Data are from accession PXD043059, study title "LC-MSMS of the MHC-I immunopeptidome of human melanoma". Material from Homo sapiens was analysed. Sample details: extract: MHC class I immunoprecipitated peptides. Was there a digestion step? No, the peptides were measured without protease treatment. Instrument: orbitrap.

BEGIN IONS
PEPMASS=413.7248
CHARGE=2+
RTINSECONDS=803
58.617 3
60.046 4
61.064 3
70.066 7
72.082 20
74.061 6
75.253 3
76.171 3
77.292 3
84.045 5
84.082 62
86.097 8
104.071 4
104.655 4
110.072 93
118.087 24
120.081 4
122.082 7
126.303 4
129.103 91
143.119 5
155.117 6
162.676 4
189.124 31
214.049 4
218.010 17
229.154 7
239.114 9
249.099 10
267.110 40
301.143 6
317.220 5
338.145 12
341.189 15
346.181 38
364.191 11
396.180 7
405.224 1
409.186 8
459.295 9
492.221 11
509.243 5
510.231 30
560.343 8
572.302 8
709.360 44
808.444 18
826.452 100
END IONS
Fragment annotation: y1 +V 118.087; y2 +A 189.124; y3 +K 317.220; y6 +AAT 560.343; b2 +HE 267.110; b3 +A 338.145; b4 +A 409.186; b5 +T 510.231; b7 +KA 709.360; b2-H2O 249.099; b5-H2O 492.221; b7-H2O²⁺ 346.181; a2 239.114; immonium V 72.082; immonium T 74.061; immonium E-H2O 84.045; immonium K-NH3 84.082; immonium H 110.072
Best candidate: HEAATKAV 99%
Precursor mass error: +0.7 ppm
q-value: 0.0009
Species: Homo sapiens
Neutral mass: 825.435 Da
Order taken from the database: H1-E2